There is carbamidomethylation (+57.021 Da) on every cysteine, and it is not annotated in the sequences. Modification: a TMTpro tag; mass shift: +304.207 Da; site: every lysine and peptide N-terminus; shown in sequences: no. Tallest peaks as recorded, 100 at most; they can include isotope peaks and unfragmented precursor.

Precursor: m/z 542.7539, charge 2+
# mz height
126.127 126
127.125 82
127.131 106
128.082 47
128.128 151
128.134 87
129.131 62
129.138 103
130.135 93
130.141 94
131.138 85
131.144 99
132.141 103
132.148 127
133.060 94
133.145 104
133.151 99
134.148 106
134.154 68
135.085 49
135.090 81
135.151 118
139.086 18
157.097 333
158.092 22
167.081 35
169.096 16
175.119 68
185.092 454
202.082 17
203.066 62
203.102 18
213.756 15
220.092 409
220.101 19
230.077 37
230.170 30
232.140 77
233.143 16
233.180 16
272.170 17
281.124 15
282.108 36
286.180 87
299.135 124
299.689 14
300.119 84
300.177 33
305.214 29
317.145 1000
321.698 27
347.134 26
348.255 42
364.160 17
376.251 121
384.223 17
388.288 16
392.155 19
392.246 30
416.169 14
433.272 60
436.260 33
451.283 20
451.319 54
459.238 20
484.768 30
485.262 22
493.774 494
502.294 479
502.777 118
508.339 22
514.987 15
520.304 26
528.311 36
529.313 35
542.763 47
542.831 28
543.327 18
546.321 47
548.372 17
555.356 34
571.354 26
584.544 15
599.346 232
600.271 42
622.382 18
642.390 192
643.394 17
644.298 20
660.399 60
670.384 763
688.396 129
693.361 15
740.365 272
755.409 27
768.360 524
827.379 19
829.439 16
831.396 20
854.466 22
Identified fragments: 126.127 [tag reporter] | 127.125 [tag reporter] | 127.131 [tag reporter] | 128.128 [tag reporter] | 128.134 [tag reporter] | 129.131 [tag reporter] | 129.138 [tag reporter] | 130.135 [tag reporter] | 130.141 [tag reporter] | 131.138 [tag reporter] | 131.144 [tag reporter] | 132.141 [tag reporter] | 132.148 [tag reporter] | 133.145 [tag reporter] | 133.151 [tag reporter] | 134.148 [tag reporter] | 134.154 [tag reporter] | 135.151 [tag reporter] | 157.097 [int(PS-CO)] | 167.081 [int(PS-H2O)] | 169.096 [int(PA)] | 185.092 [int(PS)] | 202.082 [y2-H2O+] | 203.066 [y2-NH3+] | 220.092 [y2+] | 299.135 [y3-H2O+] | 300.119 [y3-NH3+] | 305.214 [whole tag] | 317.145 [y3+] | 348.255 [a1+] | 376.251 [b1+] | 433.272 [b2+] | 502.294 [b3-H3PO4+] | 599.346 [b4-H3PO4+] | 600.271 [b3+] | 670.384 [b5-H3PO4+] | 740.365 [a5+] | 768.360 [b5+] | 854.466 [b7-H3PO4+]
First choice: AGS(+79.97)PAPSN 99%
Calculated mass: 1083.4922 Da
Precursor mass error: +0.9 ppm
Cleavages seen: 5 of 7
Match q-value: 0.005
From protein: Histone-lysine N-methyltransferase SETD2 (SETD2, Q9BYW2)
Location: 612-619
Protein's organism: Homo sapiens
Measured neutral mass: 1083.493 Da
Residues the ladder does not order: P4-A5, S7-N8

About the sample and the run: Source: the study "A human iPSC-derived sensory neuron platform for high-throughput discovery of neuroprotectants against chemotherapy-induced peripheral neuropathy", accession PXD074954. This sample is of Homo sapiens origin. Enzyme: trypsin. Spectra from Orbitrap Ascend, fragmentation method HCD.